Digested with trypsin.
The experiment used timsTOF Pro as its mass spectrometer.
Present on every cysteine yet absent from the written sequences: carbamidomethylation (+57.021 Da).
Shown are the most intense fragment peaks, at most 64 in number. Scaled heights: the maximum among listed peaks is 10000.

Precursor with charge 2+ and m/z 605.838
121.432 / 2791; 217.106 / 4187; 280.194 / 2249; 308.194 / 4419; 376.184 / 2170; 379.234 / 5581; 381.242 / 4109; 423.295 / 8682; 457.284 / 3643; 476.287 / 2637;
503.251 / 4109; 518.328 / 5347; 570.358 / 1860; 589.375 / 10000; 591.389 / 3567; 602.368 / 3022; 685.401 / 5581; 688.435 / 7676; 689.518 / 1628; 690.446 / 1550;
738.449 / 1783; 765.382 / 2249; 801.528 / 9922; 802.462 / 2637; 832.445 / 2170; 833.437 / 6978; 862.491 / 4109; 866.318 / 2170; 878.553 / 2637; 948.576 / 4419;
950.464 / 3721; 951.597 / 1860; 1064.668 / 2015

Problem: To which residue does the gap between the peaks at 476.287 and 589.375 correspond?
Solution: Difference 113.088, in line with leucine or isoleucine (L/I) (residue mass 113.084).

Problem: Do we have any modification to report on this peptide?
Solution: Negative.

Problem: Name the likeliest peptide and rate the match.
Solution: APPIPIVLFDE
Certainty: 99%

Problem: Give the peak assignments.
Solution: [(589.375, "b6"), (801.528, "b8"), (423.295, "internal-IPIV"), (688.435, "b7"), (379.234, "b4"), (948.576, "b9"), (476.287, "b5"), (376.184, "internal-LFD"), (832.445, "y7")]

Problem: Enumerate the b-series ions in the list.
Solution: b4, b5, b6, b7, b8 and b9.

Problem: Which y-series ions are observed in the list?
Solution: y7.

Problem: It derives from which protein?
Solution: Cytokinin riboside 5'-monophosphate phosphoribohydrolase (CCNA_00853, A0A0H3C6P1), residues 195 to 205.

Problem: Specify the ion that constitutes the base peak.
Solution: The ion b6 accounts for m/z 589.375: the first 6 residues (APPIPI), charge 1+.